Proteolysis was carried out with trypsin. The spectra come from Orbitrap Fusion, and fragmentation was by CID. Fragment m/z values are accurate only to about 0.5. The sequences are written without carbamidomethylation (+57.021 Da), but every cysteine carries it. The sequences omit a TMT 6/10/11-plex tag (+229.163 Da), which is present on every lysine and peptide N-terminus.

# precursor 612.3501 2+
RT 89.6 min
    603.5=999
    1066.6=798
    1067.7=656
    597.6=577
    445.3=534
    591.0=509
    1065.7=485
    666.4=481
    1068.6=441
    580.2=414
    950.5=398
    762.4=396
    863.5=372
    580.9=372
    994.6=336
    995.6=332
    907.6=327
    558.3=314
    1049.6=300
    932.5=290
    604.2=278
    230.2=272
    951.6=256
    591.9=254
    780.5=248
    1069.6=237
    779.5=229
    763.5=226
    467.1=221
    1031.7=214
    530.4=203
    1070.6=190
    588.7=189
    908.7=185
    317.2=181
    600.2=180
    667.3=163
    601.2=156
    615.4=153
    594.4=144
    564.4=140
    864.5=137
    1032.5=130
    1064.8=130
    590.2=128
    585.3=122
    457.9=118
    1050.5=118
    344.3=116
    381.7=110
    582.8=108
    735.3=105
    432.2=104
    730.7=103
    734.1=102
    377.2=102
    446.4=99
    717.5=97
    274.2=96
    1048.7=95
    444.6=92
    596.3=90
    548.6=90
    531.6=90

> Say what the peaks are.
274.2,y_2
666.4,y_6
779.5,y_7
907.6,y_8
317.2,b_1
445.3,b_2
558.3,b_3
615.4,b_4
762.4,b_5
863.5,b_6
950.5,b_7
1049.6,b_8
344.3,y_3-17
932.5,b_7-18
530.4,a_3
603.5,p-18^2
446.4,b_2+i
667.3,y_6+i
763.5,b_5+i
864.5,b_6+i
908.7,y_8+i
951.6,b_7+i
1050.5,b_8+i

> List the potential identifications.
SQLGFTSVR
Posterior probability: 0.99
Other possibilities: nothing close

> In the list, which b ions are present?
b1, b2, b3, b4, b5, b6, b7 and b8.

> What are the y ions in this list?
y2, y6, y7 and y8.